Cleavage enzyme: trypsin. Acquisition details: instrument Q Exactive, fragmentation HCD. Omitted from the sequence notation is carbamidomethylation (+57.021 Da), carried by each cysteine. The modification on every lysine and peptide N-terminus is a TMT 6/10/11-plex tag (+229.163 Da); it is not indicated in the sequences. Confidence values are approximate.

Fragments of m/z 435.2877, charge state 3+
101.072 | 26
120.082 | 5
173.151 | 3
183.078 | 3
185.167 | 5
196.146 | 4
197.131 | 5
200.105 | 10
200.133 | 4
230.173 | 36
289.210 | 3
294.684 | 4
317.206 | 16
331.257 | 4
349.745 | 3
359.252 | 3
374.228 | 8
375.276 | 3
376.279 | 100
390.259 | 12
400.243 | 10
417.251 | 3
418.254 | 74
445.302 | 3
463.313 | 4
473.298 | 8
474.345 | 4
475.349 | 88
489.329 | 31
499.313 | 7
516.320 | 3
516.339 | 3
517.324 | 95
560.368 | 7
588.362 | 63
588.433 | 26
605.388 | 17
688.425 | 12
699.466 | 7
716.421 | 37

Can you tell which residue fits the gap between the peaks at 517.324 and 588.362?
Delta = 71.038; match: alanine (A) (residue mass 71.037).

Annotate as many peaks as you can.
y1 +K (376.279), y2 +V (475.349), y3 +L (588.433), b1 +S (317.206), b2 +T (418.254), b3 +V (517.324), b4 +A (588.362), b5 +Q (716.421), y1-NH3 (359.252), y4-NH3 (699.466), b2-H2O (400.243), b3-H2O (499.313), a1 (289.210), a2 (390.259), a3 (489.329), a4 (560.368), a5 (688.425), int(AQ) (200.105), immonium Q (101.072), intact tag (230.173)

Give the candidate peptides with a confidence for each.
STVAQLVK (0.99)

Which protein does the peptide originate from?
ATP synthase F(1) complex subunit alpha, mitochondrial (Atp5f1a, Q03265, Mus musculus), residues 254 to 261.